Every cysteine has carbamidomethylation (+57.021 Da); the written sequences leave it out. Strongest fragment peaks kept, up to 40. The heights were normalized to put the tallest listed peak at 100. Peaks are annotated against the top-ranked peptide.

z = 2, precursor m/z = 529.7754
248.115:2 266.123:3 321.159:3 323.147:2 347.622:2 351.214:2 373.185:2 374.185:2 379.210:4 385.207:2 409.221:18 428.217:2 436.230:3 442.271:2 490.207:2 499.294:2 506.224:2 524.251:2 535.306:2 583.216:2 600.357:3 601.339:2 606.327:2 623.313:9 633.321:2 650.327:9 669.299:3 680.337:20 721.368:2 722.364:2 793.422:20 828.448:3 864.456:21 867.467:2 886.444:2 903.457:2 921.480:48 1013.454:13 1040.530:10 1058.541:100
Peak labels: y3 +AYR 409.221, y4 +D 524.251, y5 +V 623.313, y6 +G 680.337, y7 +L 793.422, y8 +A 864.456, y9 +G 921.480, b3 +HGA 266.123, b4 +L 379.210, b5 +G 436.230, b6 +V 535.306, b7 +D 650.327, b8 +A 721.368, y2-NH3 321.159, y9-H2O 903.457, b3-H2O 248.115, a4 351.214, parent 1058.541, internal LGVD 385.207
Interpretation: HGALGVDAYR
P(correct): 0.99
Mods: none | Elemental formula: C46H71N15O14 | Mass error: +5.4 ppm | Intensity explained: 82% | Bonds covered: 8 of 9 | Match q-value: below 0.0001 | Species: Brucella abortus | Residues the ladder does not order: Y9-R10

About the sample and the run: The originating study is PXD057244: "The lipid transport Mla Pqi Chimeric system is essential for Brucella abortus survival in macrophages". The sample under study is from Brucella abortus. The sample: material: cell lysate; extract: Strep-tag affinity pull-down of MpcA (MagStrep XT beads). The peptides result from digestion with trypsin. Tandem mass spectra were obtained on timsTOF Pro.